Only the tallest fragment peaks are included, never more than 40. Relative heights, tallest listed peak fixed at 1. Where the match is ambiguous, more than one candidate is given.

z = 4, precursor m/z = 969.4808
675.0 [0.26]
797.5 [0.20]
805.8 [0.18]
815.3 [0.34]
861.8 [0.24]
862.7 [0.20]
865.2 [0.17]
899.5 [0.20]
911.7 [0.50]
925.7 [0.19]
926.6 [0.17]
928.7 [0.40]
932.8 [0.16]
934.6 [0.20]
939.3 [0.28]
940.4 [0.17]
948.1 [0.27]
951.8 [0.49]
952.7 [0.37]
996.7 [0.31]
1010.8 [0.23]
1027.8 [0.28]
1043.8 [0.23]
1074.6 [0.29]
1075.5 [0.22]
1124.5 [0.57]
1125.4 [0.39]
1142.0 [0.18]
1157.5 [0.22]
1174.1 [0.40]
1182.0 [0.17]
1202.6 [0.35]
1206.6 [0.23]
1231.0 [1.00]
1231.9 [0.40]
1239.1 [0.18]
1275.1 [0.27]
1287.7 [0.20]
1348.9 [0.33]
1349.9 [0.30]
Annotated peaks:
y8: 996.7
y12: 1348.9
y16²⁺: 911.7
y18²⁺: 1010.8
y19²⁺: 1074.6
y20²⁺: 1124.5
y22²⁺: 1202.6
y23²⁺: 1231.0
b9: 1043.8
b16²⁺: 815.3
b18²⁺: 928.7
b20²⁺: 1027.8
b22²⁺ or b33³⁺: 1142.0
y21²⁺ or y33³⁺: 1174.1
y12 M+1: 1349.9
Shortlist:
1. DKIDEAKNEGDSIGGVVQVVVENMPVGVGSYVHYDR (good, 90%)
Elemental formula: C167H264N46O58S
Error: +2.5 ppm
Backbone bonds with an ion: 9 of 35
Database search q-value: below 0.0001
Measured neutral mass: 3873.894 Da
Order taken from the database: D1-E9, G10-I13, G15-V16, V21-M24, P25-V28, G29-R36

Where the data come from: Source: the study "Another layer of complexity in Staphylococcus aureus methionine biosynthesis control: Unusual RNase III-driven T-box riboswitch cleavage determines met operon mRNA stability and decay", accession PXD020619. Species: Staphylococcus aureus subsp. aureus str. Newman. Conditions of this sample: strain: Newman; material: cells; medium: chemically defined medium without methionine; treatment: methionine addition after methionine deprivation; dose: 10 mM methionine; time: 60 min after methionine addition; method: Orbitrap Elite, label-free. enzyme=trypsin. How were the ions fragmented? By CID. Fragment m/z values are accurate only to about 0.5.